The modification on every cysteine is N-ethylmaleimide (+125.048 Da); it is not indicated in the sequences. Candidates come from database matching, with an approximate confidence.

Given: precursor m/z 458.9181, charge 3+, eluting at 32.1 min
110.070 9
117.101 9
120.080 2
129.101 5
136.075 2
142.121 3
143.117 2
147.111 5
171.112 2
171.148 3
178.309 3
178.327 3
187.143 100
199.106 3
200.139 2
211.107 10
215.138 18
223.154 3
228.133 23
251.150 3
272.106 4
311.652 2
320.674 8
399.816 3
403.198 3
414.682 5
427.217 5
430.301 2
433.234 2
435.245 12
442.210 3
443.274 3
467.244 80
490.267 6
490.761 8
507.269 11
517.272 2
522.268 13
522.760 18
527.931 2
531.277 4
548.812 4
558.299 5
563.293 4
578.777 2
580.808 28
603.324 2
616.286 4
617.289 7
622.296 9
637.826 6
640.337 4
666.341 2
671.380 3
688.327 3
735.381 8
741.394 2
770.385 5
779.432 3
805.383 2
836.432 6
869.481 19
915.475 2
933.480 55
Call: TIVQPTIDGM[Oxidation]RK (confidence 99%)
Mods: oxidation on M10 | Formula: C58H103N17O19S | Intensity explained: 75% | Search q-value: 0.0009 | Precursor neutral mass: 1373.732 Da
Peaks accounted for: y1-H2O (129.10) | y1 (147.11) | internal-PT-CO (171.11) | a2 (187.14) | internal-PT (199.11) | internal-VQ-CO (200.14) | b2 (215.14) | internal-VQ (228.13) | y5++ (311.65) | internal-PTID (427.22) | y8-CH4SO++ (435.25) | y4-CH4SO (443.27) | y8++ (467.24) | y4 (507.27) | y9-H2O++ (522.27) | y9-NH3++ (522.76) | y9++ (531.28) | y10-CH4SO++ (548.81) | y5-CH4SO (558.30) | y10++ (580.81) | y5 (622.30) | y6-CH4SO (671.38) | y6 (735.38) | y7 (836.43) | y8-CH4SO (869.48) | y8-H2O (915.48) | y8 (933.48)

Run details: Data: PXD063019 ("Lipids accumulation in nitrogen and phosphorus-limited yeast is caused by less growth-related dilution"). The study covers Yarrowia lipolytica and Rhodotorula toruloides. Digestion protease: trypsin. Fragmentation method: HCD.